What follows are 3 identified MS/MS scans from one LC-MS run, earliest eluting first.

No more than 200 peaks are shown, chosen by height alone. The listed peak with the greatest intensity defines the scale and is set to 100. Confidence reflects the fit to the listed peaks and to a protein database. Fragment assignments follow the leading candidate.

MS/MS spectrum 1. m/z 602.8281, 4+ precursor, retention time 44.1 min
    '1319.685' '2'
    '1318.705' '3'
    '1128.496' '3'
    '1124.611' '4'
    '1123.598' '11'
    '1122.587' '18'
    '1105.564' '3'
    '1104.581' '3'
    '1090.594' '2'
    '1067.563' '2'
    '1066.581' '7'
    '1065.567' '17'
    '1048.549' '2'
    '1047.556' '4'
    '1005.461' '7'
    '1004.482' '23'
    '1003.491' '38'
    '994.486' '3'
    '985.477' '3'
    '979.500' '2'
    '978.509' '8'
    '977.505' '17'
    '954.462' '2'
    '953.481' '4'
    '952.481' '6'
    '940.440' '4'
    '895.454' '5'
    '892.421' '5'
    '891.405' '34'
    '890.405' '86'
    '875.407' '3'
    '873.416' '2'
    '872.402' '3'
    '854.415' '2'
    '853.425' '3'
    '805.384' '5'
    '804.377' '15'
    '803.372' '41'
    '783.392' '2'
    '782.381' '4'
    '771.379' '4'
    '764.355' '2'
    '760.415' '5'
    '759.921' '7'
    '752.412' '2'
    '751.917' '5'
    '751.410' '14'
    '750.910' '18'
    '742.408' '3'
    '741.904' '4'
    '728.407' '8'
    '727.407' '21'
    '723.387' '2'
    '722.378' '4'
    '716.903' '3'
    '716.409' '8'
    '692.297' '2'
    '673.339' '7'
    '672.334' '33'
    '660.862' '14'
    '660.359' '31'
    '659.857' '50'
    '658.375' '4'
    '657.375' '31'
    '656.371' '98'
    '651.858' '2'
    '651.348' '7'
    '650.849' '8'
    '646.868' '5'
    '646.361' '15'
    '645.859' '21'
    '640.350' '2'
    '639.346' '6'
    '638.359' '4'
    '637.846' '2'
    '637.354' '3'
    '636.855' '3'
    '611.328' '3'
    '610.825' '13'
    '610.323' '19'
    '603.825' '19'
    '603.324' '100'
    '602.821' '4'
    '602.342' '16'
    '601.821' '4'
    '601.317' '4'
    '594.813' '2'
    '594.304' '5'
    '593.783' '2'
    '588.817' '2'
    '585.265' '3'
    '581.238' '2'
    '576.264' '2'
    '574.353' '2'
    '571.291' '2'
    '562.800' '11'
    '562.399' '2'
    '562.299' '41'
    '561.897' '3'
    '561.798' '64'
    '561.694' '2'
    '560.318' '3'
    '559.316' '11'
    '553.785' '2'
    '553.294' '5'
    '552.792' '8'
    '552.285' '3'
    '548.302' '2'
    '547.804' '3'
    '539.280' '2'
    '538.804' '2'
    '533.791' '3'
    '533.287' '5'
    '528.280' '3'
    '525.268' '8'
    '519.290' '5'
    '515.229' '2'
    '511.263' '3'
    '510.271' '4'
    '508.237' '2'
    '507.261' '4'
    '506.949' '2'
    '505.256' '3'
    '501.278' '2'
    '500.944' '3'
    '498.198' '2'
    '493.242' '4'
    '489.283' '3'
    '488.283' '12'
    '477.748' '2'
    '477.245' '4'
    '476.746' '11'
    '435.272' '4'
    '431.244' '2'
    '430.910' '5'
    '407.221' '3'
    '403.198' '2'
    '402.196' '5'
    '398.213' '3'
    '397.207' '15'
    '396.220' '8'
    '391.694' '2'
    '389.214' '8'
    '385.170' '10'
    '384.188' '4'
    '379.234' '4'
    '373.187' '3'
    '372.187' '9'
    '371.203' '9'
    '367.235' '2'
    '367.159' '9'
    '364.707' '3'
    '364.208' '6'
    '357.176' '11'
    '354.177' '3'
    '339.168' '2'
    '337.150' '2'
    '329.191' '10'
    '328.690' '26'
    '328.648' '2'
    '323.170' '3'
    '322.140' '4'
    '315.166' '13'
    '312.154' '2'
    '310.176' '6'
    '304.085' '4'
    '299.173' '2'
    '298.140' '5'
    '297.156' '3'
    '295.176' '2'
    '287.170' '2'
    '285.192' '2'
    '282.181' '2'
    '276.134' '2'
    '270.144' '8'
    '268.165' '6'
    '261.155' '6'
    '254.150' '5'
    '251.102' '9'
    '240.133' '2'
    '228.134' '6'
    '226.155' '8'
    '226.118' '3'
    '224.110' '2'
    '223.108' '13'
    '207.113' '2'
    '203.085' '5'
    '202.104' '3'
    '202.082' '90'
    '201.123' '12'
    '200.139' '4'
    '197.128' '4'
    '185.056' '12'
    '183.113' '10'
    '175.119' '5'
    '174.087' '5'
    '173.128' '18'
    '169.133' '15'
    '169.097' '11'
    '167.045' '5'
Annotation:
m/z 261.155: y2 +NK
m/z 389.214: y3 +Q
m/z 488.283: y4 +V
m/z 559.316: y5 +A
m/z 656.371: y6 +P
m/z 328.690: y6(2+)
m/z 727.407: y7 +A
m/z 364.208: y7(2+)
m/z 977.505: y9 +SY
m/z 1090.594: y10 +I
m/z 552.285: b5
m/z 782.381: b7 +TE
m/z 391.694: b7(2+)
m/z 895.454: b8 +I
m/z 952.481: b9 +G
m/z 476.746: b9(2+)
m/z 1065.567: b10 +L
m/z 533.287: b10(2+)
m/z 1122.587: b11 +G
m/z 561.798: b11(2+)
m/z 610.323: b12(2+) +P
m/z 407.221: b12(3+)
m/z 1318.705: b13 +V
m/z 659.857: b13(2+)
m/z 759.921: b15(2+) +IS
m/z 506.949: b15(3+)
m/z 371.203: y3-18
m/z 372.187: y3-17
m/z 639.346: y6-17
m/z 1047.556: b10-18
m/z 1104.581: b11-18
m/z 1105.564: b11-17
m/z 552.792: b11-18(2+)
m/z 650.849: b13-18(2+)
m/z 750.910: b15-18(2+)
m/z 169.097: int(AP)
m/z 169.133: int(PV-28)
m/z 173.128: int(IS-28)
m/z 183.113: int(IS-18)
m/z 197.128: int(PV)
m/z 200.139: int(VQ-28)
m/z 201.123: int(IS)
m/z 223.108: int(SY-28)
m/z 228.134: int(VQ)
m/z 240.133: int(APA)
m/z 251.102: int(SY)
m/z 254.150: int(GPV)
m/z 268.165: int(LGP)
m/z 299.173: int(AVQ)
m/z 322.140: int(SYA)
m/z 367.235: int(LGPV)
m/z 403.198: int(YAPA)
m/z 224.110: int(SY-28) isotope
m/z 329.191: y6(2+) isotope
m/z 364.707: y7(2+) isotope
m/z 373.187: y3-17 isotope
m/z 477.245: b9(2+) isotope
m/z 477.748: b9(2+) 2nd isotope
m/z 489.283: y4 isotope
m/z 533.791: b10(2+) isotope
m/z 553.294: b11-18(2+) isotope
m/z 560.318: y5 isotope
m/z 562.299: b11(2+) isotope
m/z 562.800: b11(2+) 2nd isotope
m/z 610.825: b12(2+) isotope
m/z 611.328: b12(2+) 2nd isotope
m/z 640.350: y6-17 isotope
m/z 651.348: b13-18(2+) isotope
m/z 657.375: y6 isotope
m/z 658.375: y6 2nd isotope
m/z 660.359: b13(2+) isotope
m/z 660.862: b13(2+) 2nd isotope
m/z 728.407: y7 isotope
m/z 751.410: b15-18(2+) isotope
m/z 751.917: b15-18(2+) 2nd isotope
m/z 752.412: b15-18(2+) 3rd isotope
m/z 783.392: b7 isotope
m/z 953.481: b9 isotope
m/z 978.509: y9 isotope
m/z 1123.598: b11 isotope
m/z 1124.611: b11 2nd isotope
ID: KTQGHTEIGLGPVISYAPAVQNK (secure, 99%)
Likely also present: SNLSMFQSYK (2+), giving b2 202.082, y2 310.176, b3 315.166, y3 397.207, b4 402.196, y4 525.268, y5 672.334, y6 803.372, y7 890.405, y8 1003.491

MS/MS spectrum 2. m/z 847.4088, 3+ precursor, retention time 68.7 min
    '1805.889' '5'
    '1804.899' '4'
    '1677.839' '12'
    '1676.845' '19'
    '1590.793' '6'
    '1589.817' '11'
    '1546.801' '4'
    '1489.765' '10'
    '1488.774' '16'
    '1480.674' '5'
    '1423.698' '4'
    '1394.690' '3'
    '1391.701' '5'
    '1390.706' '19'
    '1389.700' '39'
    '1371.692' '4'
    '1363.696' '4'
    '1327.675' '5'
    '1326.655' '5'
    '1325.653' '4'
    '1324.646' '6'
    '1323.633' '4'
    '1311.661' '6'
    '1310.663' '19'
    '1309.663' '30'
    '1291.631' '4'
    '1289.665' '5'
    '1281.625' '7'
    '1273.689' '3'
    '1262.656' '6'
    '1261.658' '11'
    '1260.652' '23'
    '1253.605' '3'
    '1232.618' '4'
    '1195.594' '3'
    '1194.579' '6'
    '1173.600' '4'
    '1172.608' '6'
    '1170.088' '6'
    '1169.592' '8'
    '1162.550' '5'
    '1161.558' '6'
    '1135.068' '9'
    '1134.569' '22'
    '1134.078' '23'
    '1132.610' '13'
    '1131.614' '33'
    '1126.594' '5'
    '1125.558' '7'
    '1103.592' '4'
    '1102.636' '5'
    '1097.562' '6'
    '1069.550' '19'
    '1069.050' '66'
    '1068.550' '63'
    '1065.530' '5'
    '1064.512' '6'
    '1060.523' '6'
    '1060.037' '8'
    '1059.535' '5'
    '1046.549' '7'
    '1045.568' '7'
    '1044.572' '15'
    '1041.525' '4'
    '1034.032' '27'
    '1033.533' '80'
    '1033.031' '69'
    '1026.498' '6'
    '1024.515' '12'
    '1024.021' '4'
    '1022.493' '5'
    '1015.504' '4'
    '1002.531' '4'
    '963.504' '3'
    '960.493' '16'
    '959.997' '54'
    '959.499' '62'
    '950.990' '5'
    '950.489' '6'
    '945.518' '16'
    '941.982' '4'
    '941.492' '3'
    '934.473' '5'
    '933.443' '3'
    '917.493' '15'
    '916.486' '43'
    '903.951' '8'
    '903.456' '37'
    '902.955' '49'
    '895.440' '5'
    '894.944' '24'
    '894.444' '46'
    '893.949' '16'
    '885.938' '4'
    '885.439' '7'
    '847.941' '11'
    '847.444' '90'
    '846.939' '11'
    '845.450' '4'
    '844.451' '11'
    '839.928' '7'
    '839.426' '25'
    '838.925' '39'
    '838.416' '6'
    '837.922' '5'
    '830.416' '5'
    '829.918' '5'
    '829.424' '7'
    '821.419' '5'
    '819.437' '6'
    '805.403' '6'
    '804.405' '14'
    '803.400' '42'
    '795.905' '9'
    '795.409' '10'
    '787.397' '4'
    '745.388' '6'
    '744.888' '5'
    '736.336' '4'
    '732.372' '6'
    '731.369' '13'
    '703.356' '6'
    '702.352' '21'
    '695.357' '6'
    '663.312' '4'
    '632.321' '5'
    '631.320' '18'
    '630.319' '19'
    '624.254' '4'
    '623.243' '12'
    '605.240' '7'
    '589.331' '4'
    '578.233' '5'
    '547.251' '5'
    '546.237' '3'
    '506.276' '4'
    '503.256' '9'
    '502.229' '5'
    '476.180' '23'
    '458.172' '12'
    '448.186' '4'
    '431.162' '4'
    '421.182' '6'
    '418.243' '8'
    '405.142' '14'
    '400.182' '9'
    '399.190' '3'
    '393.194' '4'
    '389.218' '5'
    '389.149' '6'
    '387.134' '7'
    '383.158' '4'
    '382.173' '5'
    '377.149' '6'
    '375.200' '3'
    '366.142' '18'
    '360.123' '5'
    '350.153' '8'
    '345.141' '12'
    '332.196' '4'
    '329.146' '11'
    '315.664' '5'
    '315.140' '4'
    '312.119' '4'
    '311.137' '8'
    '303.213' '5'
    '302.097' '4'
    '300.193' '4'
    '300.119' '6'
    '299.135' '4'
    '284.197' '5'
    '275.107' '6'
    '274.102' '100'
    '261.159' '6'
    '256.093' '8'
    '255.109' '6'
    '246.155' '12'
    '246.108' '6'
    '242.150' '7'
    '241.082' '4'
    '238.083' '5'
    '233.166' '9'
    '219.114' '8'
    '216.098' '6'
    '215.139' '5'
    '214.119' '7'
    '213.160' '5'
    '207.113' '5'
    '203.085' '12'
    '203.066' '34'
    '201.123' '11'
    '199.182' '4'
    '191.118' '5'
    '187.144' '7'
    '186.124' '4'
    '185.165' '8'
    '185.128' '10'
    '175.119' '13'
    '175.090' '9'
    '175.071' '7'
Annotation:
m/z 175.119: y1 +R
m/z 246.155: y2 +A
m/z 375.200: y3 +E
m/z 503.256: y4 +Q
m/z 702.352: y6 +AQ
m/z 803.400: y7 +T
m/z 916.486: y8 +L
m/z 1044.572: y9 +K
m/z 1131.614: y10 +S
m/z 1260.652: y11 +E
m/z 1389.700: y12 +E
m/z 695.357: y12(2+)
m/z 1488.774: y13 +V
m/z 744.888: y13(2+)
m/z 1589.817: y14 +T
m/z 795.409: y14(2+)
m/z 1676.845: y15 +S
m/z 838.925: y15(2+)
m/z 1804.899: y16 +Q
m/z 902.955: y16(2+)
m/z 959.499: y17(2+) +I
m/z 1033.031: y18(2+) +F
m/z 1068.550: y19(2+) +A
m/z 1134.078: y20(2+) +M
m/z 1169.592: y21(2+) +A
m/z 203.066: b2 +SD
m/z 274.102: b3 +A
m/z 405.142: b4 +M
m/z 476.180: b5 +A
m/z 623.243: b6 +F
m/z 736.336: b7 +I
m/z 393.194: y7-18(2+)
m/z 1371.692: y12-18
m/z 830.416: y15-17(2+)
m/z 893.949: y16-18(2+)
m/z 894.444: y16-17(2+)
m/z 950.489: y17-18(2+)
m/z 1024.021: y18-18(2+)
m/z 1024.515: y18-17(2+)
m/z 1059.535: y19-18(2+)
m/z 1060.037: y19-17(2+)
m/z 1125.558: y20-17(2+)
m/z 256.093: b3-18
m/z 387.134: b4-18
m/z 458.172: b5-18
m/z 605.240: b6-18
m/z 175.071: a2
m/z 246.108: a3
m/z 377.149: a4
m/z 448.186: a5
m/z 175.090: int(AM-28)
m/z 187.144: int(LT-28)
m/z 191.118: int(AF-28)
m/z 201.123: int(TV)
m/z 203.085: int(AM)
m/z 215.139: int(LT)
m/z 216.098: int(QS)
m/z 219.114: int(AF)
m/z 233.166: int(FI-28)
m/z 242.150: int(IQ)
m/z 261.159: int(FI)
m/z 311.137: int(QEA-18)
m/z 329.146: int(QEA)
m/z 332.196: int(AFI)
m/z 350.153: int(MAF)
m/z 389.149: int(DAMA)
m/z 389.218: int(FIQ)
m/z 275.107: b3 isotope
m/z 703.356: y6 isotope
m/z 745.388: y13(2+) isotope
m/z 795.905: y14(2+) isotope
m/z 804.405: y7 isotope
m/z 805.403: y7 2nd isotope
m/z 839.426: y15(2+) isotope
m/z 839.928: y15(2+) 2nd isotope
m/z 894.944: y16-17(2+) isotope
m/z 895.440: y16-17(2+) 2nd isotope
m/z 903.456: y16(2+) isotope
m/z 903.951: y16(2+) 2nd isotope
m/z 917.493: y8 isotope
m/z 950.990: y17-18(2+) isotope
m/z 959.997: y17(2+) isotope
m/z 960.493: y17(2+) 2nd isotope
m/z 1033.533: y18(2+) isotope
m/z 1034.032: y18(2+) 2nd isotope
m/z 1045.568: y9 isotope
m/z 1069.050: y19(2+) isotope
m/z 1069.550: y19(2+) 2nd isotope
m/z 1132.610: y10 isotope
m/z 1170.088: y21(2+) isotope
m/z 1261.658: y11 isotope
m/z 1262.656: y11 2nd isotope
m/z 1390.706: y12 isotope
m/z 1391.701: y12 2nd isotope
m/z 1677.839: y15 isotope
m/z 1805.889: y16 isotope
ID: SDAMAFIQSTVEESKLTAQQEAR (probable, 90%)

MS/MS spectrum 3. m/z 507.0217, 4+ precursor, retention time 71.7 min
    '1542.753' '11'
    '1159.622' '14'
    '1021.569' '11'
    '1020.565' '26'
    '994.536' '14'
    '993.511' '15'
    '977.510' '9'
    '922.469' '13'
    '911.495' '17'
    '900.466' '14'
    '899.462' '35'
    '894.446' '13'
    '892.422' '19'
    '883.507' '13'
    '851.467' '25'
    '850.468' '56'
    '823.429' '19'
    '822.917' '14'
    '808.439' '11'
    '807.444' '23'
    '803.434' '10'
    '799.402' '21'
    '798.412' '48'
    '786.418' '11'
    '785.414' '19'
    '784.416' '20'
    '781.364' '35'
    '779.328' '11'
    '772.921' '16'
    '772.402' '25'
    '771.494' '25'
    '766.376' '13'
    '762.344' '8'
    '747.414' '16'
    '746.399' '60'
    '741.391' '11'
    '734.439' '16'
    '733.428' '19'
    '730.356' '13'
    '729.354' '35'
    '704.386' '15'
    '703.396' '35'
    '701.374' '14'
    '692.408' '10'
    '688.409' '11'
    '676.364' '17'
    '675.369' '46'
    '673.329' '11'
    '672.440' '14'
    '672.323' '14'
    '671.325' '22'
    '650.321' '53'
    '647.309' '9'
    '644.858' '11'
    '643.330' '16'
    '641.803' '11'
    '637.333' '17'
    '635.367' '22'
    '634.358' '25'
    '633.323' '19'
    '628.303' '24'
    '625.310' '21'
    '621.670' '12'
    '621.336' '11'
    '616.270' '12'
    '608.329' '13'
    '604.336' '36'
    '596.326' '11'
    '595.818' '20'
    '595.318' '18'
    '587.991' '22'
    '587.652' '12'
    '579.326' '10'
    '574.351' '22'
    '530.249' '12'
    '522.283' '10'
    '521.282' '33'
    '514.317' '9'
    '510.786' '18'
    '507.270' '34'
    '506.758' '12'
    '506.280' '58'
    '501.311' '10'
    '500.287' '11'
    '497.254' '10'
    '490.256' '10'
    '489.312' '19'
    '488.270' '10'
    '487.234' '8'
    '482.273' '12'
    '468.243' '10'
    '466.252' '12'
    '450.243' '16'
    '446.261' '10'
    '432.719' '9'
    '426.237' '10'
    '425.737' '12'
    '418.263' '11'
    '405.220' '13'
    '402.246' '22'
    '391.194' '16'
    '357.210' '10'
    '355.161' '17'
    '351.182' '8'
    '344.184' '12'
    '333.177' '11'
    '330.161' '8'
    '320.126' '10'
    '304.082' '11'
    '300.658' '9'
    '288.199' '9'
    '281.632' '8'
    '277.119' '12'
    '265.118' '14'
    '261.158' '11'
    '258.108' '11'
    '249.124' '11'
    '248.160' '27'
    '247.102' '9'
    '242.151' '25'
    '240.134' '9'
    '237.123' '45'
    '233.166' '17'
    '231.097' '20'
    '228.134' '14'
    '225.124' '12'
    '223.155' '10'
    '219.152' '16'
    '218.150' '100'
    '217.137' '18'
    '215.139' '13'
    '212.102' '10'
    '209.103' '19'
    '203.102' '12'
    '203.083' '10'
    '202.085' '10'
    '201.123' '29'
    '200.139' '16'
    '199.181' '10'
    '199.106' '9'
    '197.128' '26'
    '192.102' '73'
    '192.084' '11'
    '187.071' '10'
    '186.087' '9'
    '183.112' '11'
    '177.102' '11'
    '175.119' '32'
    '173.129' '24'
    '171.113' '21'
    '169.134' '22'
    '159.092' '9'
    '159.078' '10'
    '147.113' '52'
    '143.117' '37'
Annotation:
m/z 147.113: y1 +K
m/z 218.150: y2 +A
m/z 333.177: y3 +D
m/z 446.261: y4 +L
m/z 574.351: y5 +K
m/z 703.396: y6 +E
m/z 850.468: y7 +F
m/z 425.737: y7(2+)
m/z 482.273: y8(2+) +I
m/z 1020.565: y9 +G
m/z 510.786: y9(2+)
m/z 587.652: y16(3+)
m/z 621.336: y17(3+) +T
m/z 466.252: y17(4+)
m/z 265.118: b2 +YT
m/z 779.328: b7
m/z 892.422: b8 +I
m/z 200.139: y2-18
m/z 201.123: y2-17
m/z 701.374: y13-17(2+)
m/z 237.123: a2
m/z 357.210: int(KLD)
m/z 219.152: y2 isotope
m/z 426.237: y7(2+) isotope
m/z 587.991: y16(3+) isotope
m/z 621.670: y17(3+) isotope
m/z 851.467: y7 isotope
m/z 1021.569: y9 isotope
ID: YTADRDGILGIFEKLDAK (secure, 99%)
Likely also present: AVTPEQIMEAFQR (3+), giving b2 171.113, y1 175.119, y3 450.243, y4 521.282, y5 650.321, y6 781.364, y7 894.446

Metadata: Sample species: Maribacter sp. MAR_2009_72. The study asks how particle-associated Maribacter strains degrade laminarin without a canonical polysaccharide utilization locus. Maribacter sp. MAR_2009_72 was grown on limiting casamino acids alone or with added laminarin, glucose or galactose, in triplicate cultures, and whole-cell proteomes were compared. The sample: strain: MAR_2009_72 (DSM 29384); material: cells; medium: HaHa_100V with 0.3 g/L casamino acids; treatment: galactose; dose: 2 g/L; time: harvest at OD600 0.25. Cleavage enzyme: trypsin. Spectra were recorded on Q Exactive HF using HCD fragmentation.